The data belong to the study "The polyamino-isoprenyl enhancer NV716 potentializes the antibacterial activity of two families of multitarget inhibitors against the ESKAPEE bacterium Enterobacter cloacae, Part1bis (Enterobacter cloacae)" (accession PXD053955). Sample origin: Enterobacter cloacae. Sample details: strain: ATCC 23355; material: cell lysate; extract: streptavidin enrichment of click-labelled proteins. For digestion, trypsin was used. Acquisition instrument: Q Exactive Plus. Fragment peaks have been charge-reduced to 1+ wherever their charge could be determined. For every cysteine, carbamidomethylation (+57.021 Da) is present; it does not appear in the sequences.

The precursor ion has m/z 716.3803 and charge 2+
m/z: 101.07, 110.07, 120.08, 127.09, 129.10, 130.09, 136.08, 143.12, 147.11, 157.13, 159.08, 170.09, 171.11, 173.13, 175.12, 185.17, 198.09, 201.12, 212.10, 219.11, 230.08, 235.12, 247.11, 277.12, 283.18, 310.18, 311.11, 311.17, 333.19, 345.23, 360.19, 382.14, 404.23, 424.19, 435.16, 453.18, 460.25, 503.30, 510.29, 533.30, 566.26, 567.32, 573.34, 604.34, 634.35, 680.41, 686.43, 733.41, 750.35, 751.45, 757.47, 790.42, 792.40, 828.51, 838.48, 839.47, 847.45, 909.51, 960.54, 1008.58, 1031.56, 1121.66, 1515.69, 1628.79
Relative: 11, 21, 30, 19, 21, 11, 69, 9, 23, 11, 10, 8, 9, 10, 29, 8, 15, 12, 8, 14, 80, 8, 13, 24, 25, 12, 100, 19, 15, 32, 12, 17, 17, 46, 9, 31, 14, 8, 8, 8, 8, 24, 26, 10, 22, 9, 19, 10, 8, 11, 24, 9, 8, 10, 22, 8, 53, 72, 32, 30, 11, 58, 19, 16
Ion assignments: 147.11 = y1, 310.18 = y2, 510.29 = y4, 567.32 = y5, 680.41 = y6, 751.45 = y7, 838.48 = y8, 909.51 = y9, 1008.58 = y10, 1121.66 = y11, 311.11 = b2, 424.19 = b3, 129.10 = y1-H2O, 130.09 = y1-NH3, 733.41 = y7-H2O, 247.11 = b2-CH4SO, 360.19 = b3-CH4SO, 847.45 = b8-H2O, 143.12 = int. VA-CO, 159.08 = int. AS, 171.11 = int. VA, 173.13 = int. SL-CO, 201.12 = int. SL, 136.08 = imm. Y
Match: YM(ox)LVASAIGSLYK
P(correct): 0.99
Could also be: none close
Elemental formula: C66H106N14O19S; Error: -1.3 ppm; Matched intensity: 48%; Bonds covered: 10 of 12; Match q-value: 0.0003; Precursor neutral mass: 1430.746 Da